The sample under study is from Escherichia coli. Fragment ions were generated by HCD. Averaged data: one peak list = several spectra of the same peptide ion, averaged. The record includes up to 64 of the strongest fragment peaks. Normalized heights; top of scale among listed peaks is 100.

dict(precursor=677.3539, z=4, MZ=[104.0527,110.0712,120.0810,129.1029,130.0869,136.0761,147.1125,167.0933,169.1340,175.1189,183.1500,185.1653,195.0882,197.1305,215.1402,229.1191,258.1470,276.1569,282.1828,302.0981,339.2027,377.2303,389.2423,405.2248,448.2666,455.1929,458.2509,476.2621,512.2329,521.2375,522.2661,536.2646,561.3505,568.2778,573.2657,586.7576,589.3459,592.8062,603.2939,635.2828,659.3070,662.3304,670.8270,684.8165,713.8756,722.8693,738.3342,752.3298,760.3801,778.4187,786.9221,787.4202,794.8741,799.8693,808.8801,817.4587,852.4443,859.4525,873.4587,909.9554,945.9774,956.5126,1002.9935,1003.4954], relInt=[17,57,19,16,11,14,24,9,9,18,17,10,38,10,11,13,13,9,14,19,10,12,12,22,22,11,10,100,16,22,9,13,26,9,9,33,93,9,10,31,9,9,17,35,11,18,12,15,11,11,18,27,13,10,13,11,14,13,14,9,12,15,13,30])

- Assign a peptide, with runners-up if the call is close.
  * HGPLALIDADMPVIVVAPNNELLEK with a potassium ion in place of a proton (+37.956 Da) (unlocalised) - 99%

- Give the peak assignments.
  147.11 is y1; 276.16 is y2; 389.24 is y3; 786.92 is y14²⁺; 852.44 is y15²⁺; 909.96 is y16²⁺; 1002.99 is y18²⁺; 195.09 is b2; 405.22 is b4; 476.26 is b5; 589.35 is b6; 817.46 is b8; 129.10 is y1-H2O; 130.09 is y1-NH3; 258.15 is y2-H2O; 778.42 is y14-NH3²⁺; 458.25 is b5-H2O; 167.09 is a2; 377.23 is a4; 448.27 is a5; 561.35 is a6; 169.13 is PV-CO internal; 197.13 is PV internal; 229.12 is ID internal; 282.18 is PLA internal; 302.10 is DAD internal; 339.20 is GPLA internal; 104.05 is Imm-M; 110.07 is Imm-H; 787.42 is y14²⁺ M+1; 1003.50 is y18²⁺ M+1